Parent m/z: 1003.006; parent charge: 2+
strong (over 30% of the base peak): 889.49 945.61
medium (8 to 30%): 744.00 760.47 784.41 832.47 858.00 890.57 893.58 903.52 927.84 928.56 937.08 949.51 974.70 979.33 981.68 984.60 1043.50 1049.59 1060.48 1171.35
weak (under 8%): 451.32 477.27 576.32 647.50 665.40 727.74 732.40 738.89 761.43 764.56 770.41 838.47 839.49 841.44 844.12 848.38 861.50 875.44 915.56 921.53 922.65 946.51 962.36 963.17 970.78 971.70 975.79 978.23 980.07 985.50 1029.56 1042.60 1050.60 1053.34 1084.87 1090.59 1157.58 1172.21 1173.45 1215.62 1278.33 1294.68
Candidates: {"[+304.2071]-EVEAVIPDHC[+57.0215]IFASN": "confident, 99%"}
Modifications: a TMTpro tag on the N-terminus and carbamidomethylation on C10
Formula: C82[13C]7H138N20[15N]2O28S
Monoisotopic mass: 2003.9947 Da
Intensity explained: 26%
Bonds covered: 8 of 14
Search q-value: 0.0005
Observed mass: 2003.997 Da
Residues whose order the peaks leave open: E1-V5, P7-D8, C10-I11
Fragment matches: 945.61 b6, 1060.48 y9, 858.00 b12++, 893.58 b13++, 832.47 b5, 784.41 b11++, 937.08 b14++, 1043.50 y9-NH3, 1157.58 b8, 848.38 y7, 1294.68 b9

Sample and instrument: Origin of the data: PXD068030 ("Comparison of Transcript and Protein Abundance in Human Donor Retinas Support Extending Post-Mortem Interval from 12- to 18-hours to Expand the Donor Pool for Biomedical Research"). Material from Homo sapiens was analysed. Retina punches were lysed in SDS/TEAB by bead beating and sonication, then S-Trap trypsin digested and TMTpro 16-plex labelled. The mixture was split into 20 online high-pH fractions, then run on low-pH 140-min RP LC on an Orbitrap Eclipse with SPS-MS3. Conditions of this sample: material: retina (macular punch inferior to fovea); mixed in multiplex: post-mortem interval 12 h and 18 h, 7 donors; fraction: high pH fraction 21% acetonitrile. Protein cleavage by trypsin. Mass spectrometer Orbitrap Eclipse, fragmentation CID. Fragment tolerance: 0.5 m/z.